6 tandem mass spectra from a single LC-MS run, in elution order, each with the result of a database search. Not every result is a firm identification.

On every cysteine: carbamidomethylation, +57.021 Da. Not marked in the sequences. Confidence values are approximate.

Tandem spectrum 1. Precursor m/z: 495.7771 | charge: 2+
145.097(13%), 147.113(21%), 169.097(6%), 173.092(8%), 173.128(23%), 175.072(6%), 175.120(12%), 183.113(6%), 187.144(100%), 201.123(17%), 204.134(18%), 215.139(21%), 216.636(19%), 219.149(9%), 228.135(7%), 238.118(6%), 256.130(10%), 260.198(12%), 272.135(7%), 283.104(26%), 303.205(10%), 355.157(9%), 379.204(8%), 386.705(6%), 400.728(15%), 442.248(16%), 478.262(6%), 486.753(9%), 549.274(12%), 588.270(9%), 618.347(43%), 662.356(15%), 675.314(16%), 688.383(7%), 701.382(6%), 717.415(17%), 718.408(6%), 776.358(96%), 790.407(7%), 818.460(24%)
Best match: ATTVSEVVGK
Estimated confidence: 99%
Chemical formula: C42H75N11O16
Theoretical neutral mass: 989.5393 Da
Precursor mass error: +0.3 ppm
Taxon: Bos taurus
Assignments:
ion	m/z
y6	618.35
y8	818.46
y1	147.11
y2	204.13
y7	717.42
y8-18^2	400.73
a2	145.10
y3	303.21
b3-18	256.13
b2	173.09

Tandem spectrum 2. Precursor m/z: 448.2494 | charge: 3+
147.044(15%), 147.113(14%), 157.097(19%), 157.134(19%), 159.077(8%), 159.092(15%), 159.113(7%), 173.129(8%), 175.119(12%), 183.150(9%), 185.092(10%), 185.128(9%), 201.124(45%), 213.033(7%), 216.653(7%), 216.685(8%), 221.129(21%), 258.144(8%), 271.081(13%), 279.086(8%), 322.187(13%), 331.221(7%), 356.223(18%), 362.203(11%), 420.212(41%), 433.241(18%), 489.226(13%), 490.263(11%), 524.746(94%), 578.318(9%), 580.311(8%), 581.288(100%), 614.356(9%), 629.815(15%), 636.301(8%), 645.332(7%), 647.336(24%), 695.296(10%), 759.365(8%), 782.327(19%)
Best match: ALQQLQGELQSK
Estimated confidence: 90%
Chemical formula: C57H99N17O20
Theoretical neutral mass: 1341.7252 Da
Precursor mass error: +0.8 ppm
Taxon: Bos taurus
Assignments:
ion	m/z
a2	157.13
y1	147.11
y3	362.20
b2	185.13

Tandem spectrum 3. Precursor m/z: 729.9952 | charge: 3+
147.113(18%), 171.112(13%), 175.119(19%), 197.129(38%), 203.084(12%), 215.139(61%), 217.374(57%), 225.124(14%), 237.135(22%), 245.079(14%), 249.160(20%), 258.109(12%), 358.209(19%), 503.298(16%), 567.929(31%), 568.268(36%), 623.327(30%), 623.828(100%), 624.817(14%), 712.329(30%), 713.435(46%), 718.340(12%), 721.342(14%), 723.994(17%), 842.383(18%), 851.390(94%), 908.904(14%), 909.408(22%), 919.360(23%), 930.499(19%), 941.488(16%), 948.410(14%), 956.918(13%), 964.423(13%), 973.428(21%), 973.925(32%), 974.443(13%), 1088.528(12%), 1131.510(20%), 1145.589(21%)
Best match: EIEDPTDEKPDDWDERAK
Estimated confidence: 90%
Chemical formula: C92H138N24O38
Theoretical neutral mass: 2186.9604 Da
Precursor mass error: +1.5 ppm
Assignments:
ion	m/z
y14^2	851.39
a2	215.14
y16^2 M+1	973.93
y15^2 M+1	909.41
y16^2	973.43
y9	1131.51
y1	147.11
y14-18^2	842.38
parent-18^3	723.99
y4	503.30
y15^2	908.90
b2-18	225.12
y16-18^2	964.42

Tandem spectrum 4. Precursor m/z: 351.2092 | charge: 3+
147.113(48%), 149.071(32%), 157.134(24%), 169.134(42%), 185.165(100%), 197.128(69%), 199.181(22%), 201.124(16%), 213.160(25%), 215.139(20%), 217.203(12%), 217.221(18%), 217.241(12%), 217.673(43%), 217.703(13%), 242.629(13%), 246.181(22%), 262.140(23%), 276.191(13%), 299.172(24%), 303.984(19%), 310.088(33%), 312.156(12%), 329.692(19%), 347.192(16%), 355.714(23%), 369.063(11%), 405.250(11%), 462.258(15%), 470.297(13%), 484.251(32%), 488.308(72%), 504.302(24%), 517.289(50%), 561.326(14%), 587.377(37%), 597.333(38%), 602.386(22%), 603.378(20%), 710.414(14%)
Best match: EIVLLHAEK
Estimated confidence: 99%
Chemical formula: C48H82N12O14
Theoretical neutral mass: 1050.6073 Da
Precursor mass error: -1.5 ppm
Taxon: Bos taurus
Assignments:
ion	m/z
y1	147.11
y5	597.33
y4	484.25
y5^2	299.17
y6^2	355.71
a2	215.14
y3	347.19
y6	710.41
y4^2	242.63
y7^2	405.25

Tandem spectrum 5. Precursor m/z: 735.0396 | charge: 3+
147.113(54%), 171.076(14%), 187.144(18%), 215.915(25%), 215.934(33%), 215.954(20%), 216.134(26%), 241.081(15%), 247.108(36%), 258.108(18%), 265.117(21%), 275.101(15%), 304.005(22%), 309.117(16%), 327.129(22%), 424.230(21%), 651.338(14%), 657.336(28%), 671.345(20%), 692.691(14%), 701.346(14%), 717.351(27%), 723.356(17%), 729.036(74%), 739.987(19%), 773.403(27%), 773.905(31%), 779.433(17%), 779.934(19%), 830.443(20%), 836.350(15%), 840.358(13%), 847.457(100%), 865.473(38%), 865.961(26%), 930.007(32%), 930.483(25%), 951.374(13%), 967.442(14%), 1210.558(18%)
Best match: ESQEALHQFASKPVEEFVK
Estimated confidence: 90%
Chemical formula: C99H151N25O32
Theoretical neutral mass: 2202.0957 Da
Precursor mass error: +0.6 ppm
Assignments:
ion	m/z
y7	847.46
parent-18^3	729.04
y1	147.11
y15^2	865.47
y16^2	930.01
y13^2 M+1	773.91
y13^2	773.40
int(SK)	216.13
b3-18	327.13
y7^2	424.23
y7-17	830.44
int(QE)	258.11
b11-18	1210.56
y5	651.34

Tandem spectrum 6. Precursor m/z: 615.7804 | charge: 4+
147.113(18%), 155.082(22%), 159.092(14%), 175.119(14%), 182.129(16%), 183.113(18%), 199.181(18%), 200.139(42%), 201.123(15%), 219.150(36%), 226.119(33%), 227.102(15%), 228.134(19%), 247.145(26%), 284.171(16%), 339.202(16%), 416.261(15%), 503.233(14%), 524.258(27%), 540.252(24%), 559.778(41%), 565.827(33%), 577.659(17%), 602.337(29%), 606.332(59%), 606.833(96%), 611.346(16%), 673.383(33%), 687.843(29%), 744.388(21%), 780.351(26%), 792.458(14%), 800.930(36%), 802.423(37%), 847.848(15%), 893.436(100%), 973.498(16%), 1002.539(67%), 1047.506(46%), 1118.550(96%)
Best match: LPEFADWAHQHGDTSDIMFDK
Estimated confidence: 60%
Assignments:
ion	m/z
y4	540.25
y1	147.11
imm(W)	159.09

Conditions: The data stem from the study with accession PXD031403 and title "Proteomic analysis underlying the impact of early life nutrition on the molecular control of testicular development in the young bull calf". The sample was prepared from Bos taurus. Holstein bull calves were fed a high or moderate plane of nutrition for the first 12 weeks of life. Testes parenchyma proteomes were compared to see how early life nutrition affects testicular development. Sample conditions: material: testes parenchyma. Proteins were proteolysed with trypsin. MS instrument: Q Exactive | fragmentation: HCD.